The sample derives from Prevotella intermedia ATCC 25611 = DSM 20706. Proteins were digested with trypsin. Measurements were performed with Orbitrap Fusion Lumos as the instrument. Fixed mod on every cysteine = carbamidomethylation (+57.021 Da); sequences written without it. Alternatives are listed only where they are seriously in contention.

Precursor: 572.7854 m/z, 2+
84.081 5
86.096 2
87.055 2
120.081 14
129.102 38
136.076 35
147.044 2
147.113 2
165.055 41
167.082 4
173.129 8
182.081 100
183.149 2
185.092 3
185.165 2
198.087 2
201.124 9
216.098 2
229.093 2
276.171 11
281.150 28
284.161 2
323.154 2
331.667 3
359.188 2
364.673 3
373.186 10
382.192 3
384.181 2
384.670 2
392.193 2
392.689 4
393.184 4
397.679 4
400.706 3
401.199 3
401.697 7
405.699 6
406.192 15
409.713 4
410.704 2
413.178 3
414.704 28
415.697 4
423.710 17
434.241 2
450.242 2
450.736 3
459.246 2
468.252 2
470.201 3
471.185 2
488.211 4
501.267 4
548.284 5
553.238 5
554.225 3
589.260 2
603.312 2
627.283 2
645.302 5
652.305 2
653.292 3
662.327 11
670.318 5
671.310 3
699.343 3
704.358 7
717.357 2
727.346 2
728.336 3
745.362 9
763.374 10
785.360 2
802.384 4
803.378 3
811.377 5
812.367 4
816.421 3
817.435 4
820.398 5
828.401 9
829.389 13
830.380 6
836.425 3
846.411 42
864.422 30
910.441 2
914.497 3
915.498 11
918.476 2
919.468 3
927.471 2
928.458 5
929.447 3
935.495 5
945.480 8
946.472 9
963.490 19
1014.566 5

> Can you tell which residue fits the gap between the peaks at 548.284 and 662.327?
Peak-to-peak difference 114.043; matches asparagine (N), residue mass 114.043.

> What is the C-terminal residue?
Tyrosine, Y.

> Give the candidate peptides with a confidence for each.
FKGTNNTTVY
Probability correct: 99%

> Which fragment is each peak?
m/z 84.081: immonium K-NH3
m/z 87.055: immonium N
m/z 120.081: immonium F
m/z 136.076: immonium Y
m/z 173.129: internal TV-CO
m/z 182.081: y1
m/z 198.087: internal TN-H2O
m/z 201.124: internal TV
m/z 216.098: internal TN
m/z 229.093: internal NN
m/z 276.171: b2
m/z 281.150: y2
m/z 323.154: b6-NH3²⁺
m/z 331.667: b6²⁺
m/z 373.186: b7-H2O²⁺
m/z 423.710: b8-H2O²⁺
m/z 434.241: b4
m/z 548.284: b5
m/z 645.302: b6-NH3
m/z 662.327: b6
m/z 745.362: b7-H2O
m/z 763.374: b7
m/z 836.425: a8
m/z 846.411: b8-H2O
m/z 864.422: b8
m/z 935.495: a9
m/z 945.480: b9-H2O
m/z 946.472: b9-NH3
m/z 963.490: b9

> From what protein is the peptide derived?
Trypsin (CTI16_05770, A0AAJ3RKW2), residues 640 to 649 (not unique: other genes encoding it, 4).